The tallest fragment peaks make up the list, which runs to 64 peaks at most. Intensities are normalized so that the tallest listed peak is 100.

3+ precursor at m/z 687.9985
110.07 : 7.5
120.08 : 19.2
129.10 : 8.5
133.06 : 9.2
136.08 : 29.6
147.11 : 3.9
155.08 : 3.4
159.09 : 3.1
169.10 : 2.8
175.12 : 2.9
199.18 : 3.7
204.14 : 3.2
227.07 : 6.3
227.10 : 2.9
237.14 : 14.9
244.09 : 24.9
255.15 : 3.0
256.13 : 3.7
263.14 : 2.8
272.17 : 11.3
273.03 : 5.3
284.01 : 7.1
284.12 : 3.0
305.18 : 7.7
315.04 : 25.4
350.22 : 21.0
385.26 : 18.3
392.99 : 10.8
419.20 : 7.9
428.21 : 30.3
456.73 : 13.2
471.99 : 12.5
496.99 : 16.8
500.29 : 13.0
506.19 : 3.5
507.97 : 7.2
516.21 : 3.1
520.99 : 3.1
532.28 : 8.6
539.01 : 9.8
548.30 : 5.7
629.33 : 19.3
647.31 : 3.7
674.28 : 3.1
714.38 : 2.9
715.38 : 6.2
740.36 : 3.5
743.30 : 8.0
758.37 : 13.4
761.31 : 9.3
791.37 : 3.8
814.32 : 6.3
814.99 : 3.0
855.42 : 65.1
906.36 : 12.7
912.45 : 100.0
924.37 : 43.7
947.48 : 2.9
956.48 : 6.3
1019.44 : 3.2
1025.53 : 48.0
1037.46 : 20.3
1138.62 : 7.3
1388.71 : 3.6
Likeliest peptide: DQFDPASYIIGPEEDLPR (99%)
Chemical formula: C92H136N22O32
Monoisotopic mass: 2060.9691 Da
Precursor mass error: +2.2 ppm
Matched intensity: 70%
Protein: GATA zinc finger domain-containing protein 1 (GATAD1, Q8WUU5)
Protein positions: 197-214
Organism: Homo sapiens
Precursor neutral mass: 2060.974 Da
Order not fixed by the main ion series: D1-Q2, F3-D4, P5-A6
Assignments: 120.08: imm. F; 136.08: imm. Y; 155.08: internal GP; 169.10: internal PA; 175.12: y1; 227.07: b2-NH3; 227.10: internal PE; 244.09: b2; 255.15: y2-NH3; 256.13: internal PAS; 272.17: y2; 284.12: internal DPA; 385.26: y3; 419.20: internal PASY; 428.21: y7(2+); 456.73: y8(2+); 500.29: y4; 506.19: b4; 532.28: internal PASYI; 629.33: y5; 674.28: b6; 740.36: y6-H2O; 743.30: b7-H2O; 758.37: y6; 761.31: b7; 855.42: y7; 912.45: y8; 924.37: b8; 1019.44: b9-H2O; 1025.53: y9; 1037.46: b9; 1138.62: y10; 1388.71: y12

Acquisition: This sample is of Homo sapiens origin. Proteins were digested with trypsin. Fragmentation = HCD.